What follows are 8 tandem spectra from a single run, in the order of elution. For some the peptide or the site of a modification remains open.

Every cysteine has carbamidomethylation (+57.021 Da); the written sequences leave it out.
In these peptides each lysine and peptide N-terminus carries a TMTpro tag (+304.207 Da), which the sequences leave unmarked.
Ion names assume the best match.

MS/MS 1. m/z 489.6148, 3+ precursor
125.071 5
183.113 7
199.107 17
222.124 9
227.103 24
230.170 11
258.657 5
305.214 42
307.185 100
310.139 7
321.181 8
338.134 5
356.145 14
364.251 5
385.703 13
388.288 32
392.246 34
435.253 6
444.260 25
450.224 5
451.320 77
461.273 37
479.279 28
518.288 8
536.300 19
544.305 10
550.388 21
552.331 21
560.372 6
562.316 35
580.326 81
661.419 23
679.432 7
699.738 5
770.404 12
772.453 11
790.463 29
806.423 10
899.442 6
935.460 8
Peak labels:
199.107 → TP internal
227.103 → PE internal
305.214 → cleaved tag
338.134 → PEE(-h2o) internal
364.251 → a1
392.246 → b1
435.253 → y5-H2O²⁺
444.260 → y5²⁺
451.320 → y1
461.273 → b2-H2O
479.279 → b2
550.388 → y2
552.331 → a3
562.316 → b3-H2O
580.326 → b3
661.419 → y3
772.453 → y4-H2O
790.463 → y4
806.423 → b5
899.442 → b6-H2O
Ranked matches:
1. SSTPEE(-h2o)VK (tentative)
2. SSTPE(-h2o)EVK (doubtful)
Positional isomers that this scan does not fully resolve.
Protein: Cofilin-1 (CFL1, P23528)

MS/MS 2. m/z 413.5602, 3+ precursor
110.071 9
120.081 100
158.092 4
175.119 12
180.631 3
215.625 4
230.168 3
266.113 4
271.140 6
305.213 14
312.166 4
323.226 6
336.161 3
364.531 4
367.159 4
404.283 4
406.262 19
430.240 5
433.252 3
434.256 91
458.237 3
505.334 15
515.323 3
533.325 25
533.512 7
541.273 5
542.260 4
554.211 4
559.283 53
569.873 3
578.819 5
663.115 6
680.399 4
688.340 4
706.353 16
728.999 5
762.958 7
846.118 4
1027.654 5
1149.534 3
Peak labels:
120.081 → Imm-F
158.092 → y1-NH3
175.119 → y1
215.625 → y4²⁺
271.140 → y5-H2O²⁺
305.213 → cleaved tag
312.166 → y3-NH3
406.262 → a1
430.240 → y4
434.256 → b1
505.334 → a2
533.325 → b2
541.273 → y5-H2O
542.260 → y5-NH3
559.283 → y5
680.399 → b3
688.340 → y6-H2O
706.353 → y6
Ranked matches:
1. EVFETAT(-h2o)R (leaning)
2. EVFET(-h2o)ATR (doubtful)
Positional isomers that this scan does not fully resolve.
Protein: Rho-related GTP-binding protein RhoB (RHOB, P62745)

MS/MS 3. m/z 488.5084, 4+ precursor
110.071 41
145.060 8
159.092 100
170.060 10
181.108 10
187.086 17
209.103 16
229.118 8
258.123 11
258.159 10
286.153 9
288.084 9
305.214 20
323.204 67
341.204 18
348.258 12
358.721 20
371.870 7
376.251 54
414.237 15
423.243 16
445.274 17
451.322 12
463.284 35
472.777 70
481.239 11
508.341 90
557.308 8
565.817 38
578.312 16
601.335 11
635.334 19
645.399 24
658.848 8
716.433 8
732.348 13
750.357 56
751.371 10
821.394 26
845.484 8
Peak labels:
110.071 → Imm-H
159.092 → Imm-W
181.108 → AH-CO internal
209.103 → AH internal
229.118 → VE internal
258.123 → AW internal
258.159 → WV-CO internal
286.153 → WV internal
288.084 → N(deam)GD internal
305.214 → cleaved tag
323.204 → y3²⁺
348.258 → a1
358.721 → y4²⁺
376.251 → b1
414.237 → y5-H2O²⁺
423.243 → y5²⁺
445.274 → b2-H2O
451.322 → y1
463.284 → b2
472.777 → y6²⁺
508.341 → y2
557.308 → y7-NH3²⁺
565.817 → y7²⁺
578.312 → b3
601.335 → y8²⁺
635.334 → b4
645.399 → y3
658.848 → y9²⁺
716.433 → y4
732.348 → b5-H2O
750.357 → b5
821.394 → b6
845.484 → y5
Ranked matches:
1. ASN(deam)GDAWVEAHGK (confident)
Molecular formula: C73[13C]14H133N19[15N]4O27 | Error: -2.4 ppm | Backbone bonds with an ion: 12 of 12 | Protein: Stress-70 protein, mitochondrial (HSPA9, P38646) | Stretches of unproven order: none

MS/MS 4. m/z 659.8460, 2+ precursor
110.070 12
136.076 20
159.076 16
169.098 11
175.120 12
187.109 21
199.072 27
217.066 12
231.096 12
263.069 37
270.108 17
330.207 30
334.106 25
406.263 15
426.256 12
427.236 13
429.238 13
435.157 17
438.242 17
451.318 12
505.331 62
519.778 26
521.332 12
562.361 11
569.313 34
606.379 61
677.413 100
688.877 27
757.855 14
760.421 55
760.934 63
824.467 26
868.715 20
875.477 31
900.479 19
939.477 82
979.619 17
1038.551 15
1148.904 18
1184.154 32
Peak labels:
136.076 → Imm-Y
334.106 → AM(ox)D internal
406.263 → b1
435.157 → TAM(ox)D internal
505.331 → b2
606.379 → b3
677.413 → b4
875.477 → b6-CH4SO
939.477 → b6
1038.551 → b7
Ranked matches:
1. TVTAM(ox)DVVY (confident)
Molecular formula: C52[13C]7H96N10[15N]2O19S | Error: -2.8 ppm | Backbone bonds with an ion: 6 of 8 | Protein: Histone H4 (H4C1, P62805) | Stretches of unproven order: M5-D6, V8-Y9

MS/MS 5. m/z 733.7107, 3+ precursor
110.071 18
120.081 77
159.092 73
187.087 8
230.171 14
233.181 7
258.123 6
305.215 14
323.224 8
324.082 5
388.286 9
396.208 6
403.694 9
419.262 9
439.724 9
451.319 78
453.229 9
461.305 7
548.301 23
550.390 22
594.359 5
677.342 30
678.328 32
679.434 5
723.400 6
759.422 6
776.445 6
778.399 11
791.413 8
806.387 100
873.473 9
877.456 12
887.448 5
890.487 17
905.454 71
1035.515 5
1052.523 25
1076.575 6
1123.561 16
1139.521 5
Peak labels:
120.081 → Imm-F
159.092 → Imm-W
258.123 → AW internal
305.215 → cleaved tag
419.262 → b1
451.319 → y1
548.301 → b2
550.390 → y2
677.342 → b3
679.434 → y3
759.422 → y4-NH3
776.445 → y4
806.387 → b4
873.473 → y5-NH3
877.456 → a5
887.448 → b5-H2O
890.487 → y5
905.454 → b5
1052.523 → b6
1076.575 → y6
1123.561 → b7
Ranked matches:
1. NEEEVFAWNN(-nh3)EVK (leaning)

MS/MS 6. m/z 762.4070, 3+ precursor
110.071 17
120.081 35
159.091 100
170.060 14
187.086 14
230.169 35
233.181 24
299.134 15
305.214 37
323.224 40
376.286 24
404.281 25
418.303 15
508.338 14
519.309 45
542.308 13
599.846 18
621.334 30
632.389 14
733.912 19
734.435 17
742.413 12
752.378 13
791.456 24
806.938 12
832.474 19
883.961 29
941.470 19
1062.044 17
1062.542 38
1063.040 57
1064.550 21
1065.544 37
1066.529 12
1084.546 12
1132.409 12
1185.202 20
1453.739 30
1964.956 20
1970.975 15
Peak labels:
305.214 → cleaved tag
376.286 → a1
404.281 → b1
508.338 → y2
519.309 → b2
632.389 → b3
734.435 → y4
791.456 → y5
832.474 → b5
883.961 → y14²⁺
941.470 → y15²⁺
1066.529 → b7
1453.739 → y11
Ranked matches:
1. VDIEAPDVSLEGPEGK with a sodium ion in place of a proton (+21.982 Da) (unlocalised) (fairly confident)
Protein: Neuroblast differentiation-associated protein AHNAK (AHNAK, Q09666)

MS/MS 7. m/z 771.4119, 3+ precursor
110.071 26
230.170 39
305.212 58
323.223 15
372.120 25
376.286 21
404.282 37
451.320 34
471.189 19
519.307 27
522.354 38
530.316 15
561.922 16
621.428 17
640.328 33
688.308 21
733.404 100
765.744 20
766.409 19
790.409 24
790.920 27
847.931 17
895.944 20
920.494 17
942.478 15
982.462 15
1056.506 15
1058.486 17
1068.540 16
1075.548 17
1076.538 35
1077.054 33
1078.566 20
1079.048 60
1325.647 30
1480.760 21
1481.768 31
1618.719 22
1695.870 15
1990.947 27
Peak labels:
305.212 → cleaved tag
376.286 → a1
404.282 → b1
451.320 → y1
519.307 → b2
522.354 → y2
733.404 → b4
765.744 → p-NH3³⁺
790.409 → y12²⁺
847.931 → y13²⁺
920.494 → y6
1480.760 → y11
1481.768 → y11 13C
Ranked matches:
1. VDVDVPDVNIEGPDAK with a sodium ion in place of a proton (+21.982 Da) (unlocalised) (fairly confident)
Protein: Neuroblast differentiation-associated protein AHNAK (AHNAK, Q09666)

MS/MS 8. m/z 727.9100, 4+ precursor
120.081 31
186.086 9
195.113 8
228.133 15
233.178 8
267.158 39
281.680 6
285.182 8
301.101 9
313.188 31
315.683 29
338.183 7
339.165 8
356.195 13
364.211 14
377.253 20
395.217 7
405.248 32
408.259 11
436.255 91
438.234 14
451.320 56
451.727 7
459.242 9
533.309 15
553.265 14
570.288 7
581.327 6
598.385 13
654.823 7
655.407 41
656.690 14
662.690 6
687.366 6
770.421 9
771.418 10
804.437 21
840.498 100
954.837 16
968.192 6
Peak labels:
120.081 → Imm-F
195.113 → PP internal
313.188 → LAGA internal
405.248 → PPPL internal
408.259 → a1
436.255 → b1
451.320 → y1
533.309 → b2
598.385 → y2
655.407 → y3
840.498 → b5
Ranked matches:
1. MPPPLPTRVDFSLAGALN(deam)AGFK (fairly confident)
Molecular formula: C122[13C]14H216N28[15N]4O35S | Error: -2.4 ppm | Backbone bonds with an ion: 6 of 21 | Protein: Glial fibrillary acidic protein (GFAP, P14136) | Stretches of unproven order: P3-L5, P6-A19

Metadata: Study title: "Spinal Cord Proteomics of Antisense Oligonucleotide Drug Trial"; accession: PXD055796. The sample was sourced from Homo sapiens. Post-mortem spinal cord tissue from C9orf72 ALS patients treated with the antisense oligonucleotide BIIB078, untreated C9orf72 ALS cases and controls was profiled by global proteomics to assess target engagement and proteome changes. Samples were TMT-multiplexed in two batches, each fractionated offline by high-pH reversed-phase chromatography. Sample conditions: run type: fraction series; material: spinal cord tissue; extract: high-pH reversed-phase peptide fraction; fraction: 56. Protease: trypsin. Spectra were acquired by HCD fragmentation; the instrument was Orbitrap Astral.